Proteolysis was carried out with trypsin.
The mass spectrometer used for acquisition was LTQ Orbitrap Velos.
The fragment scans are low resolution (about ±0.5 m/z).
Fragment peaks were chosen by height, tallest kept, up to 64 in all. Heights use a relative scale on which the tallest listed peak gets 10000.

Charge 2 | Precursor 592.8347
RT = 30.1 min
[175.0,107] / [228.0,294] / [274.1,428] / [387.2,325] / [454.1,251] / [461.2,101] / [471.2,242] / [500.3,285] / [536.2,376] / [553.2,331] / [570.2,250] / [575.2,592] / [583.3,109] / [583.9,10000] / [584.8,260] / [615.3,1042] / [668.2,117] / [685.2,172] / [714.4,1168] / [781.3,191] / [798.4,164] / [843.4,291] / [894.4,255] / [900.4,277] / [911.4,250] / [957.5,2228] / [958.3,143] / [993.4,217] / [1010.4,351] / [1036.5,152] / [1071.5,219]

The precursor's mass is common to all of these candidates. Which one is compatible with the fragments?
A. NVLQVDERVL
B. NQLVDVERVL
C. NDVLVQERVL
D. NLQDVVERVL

It's D: NLQDVVERVL. Series b and y, matched ions: 3 for A, 5 for B, 3 for C and 9 for D.

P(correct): 99%
Annotated peaks: 583.9 -> precursor-H2O(2+), 957.5 -> y8, 714.4 -> y6, 615.3 -> y5, 553.2 -> b5-NH3, 387.2 -> y3, 228.0 -> b2, 454.1 -> b4-NH3, 570.2 -> b5, 471.2 -> b4, 798.4 -> b7, 1036.5 -> b9-NH3, 958.3 -> y8+i